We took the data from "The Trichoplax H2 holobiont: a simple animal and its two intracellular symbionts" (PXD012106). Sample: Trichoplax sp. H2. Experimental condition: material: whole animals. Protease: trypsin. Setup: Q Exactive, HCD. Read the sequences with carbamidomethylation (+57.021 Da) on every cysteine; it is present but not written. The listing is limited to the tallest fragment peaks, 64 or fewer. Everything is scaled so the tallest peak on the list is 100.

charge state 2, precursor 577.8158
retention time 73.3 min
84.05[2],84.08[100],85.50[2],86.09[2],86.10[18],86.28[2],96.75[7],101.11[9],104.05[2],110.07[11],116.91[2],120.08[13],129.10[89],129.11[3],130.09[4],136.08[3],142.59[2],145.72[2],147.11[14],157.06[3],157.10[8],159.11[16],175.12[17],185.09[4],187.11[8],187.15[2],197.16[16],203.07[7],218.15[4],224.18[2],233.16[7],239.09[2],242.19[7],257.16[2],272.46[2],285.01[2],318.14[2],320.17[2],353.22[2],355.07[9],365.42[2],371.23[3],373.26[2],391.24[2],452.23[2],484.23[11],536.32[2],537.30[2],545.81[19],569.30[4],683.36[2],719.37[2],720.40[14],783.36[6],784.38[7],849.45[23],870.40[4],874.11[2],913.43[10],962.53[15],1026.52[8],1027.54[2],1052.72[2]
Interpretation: KLETM(+15.99)YVVR, high, 99%
PTMs: oxidation on M5
Molecular formula: C51H87N13O15S
Intensity explained: 47%
Backbone bonds with an ion: 6 of 8
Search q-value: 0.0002
Source protein: MAGUK p55 subfamily member 2 (TRIADDRAFT_63748, B3RRY4)
Protein positions: 331-339
Measured neutral mass: 1153.617 Da
Order not shown by the fragments: K1-L2
Matched peaks:
ion	m/z
y1	175.12
y3	373.26
y4	536.32
y5	683.36
y7	913.43
b2	242.19
b3	371.23
y2-NH3	257.16
y6-CH4SO	720.40
y7-CH4SO	849.45
y8-CH4SO	962.53
b2-H2O	224.18
b3-H2O	353.22
a1	101.11
precursor-CH4SO++	545.81
precursor-NH3++	569.30
immonium E-H2O	84.05
immonium K-NH3	84.08
immonium L/I	86.10
immonium M	104.05
immonium R	129.11
immonium Y	136.08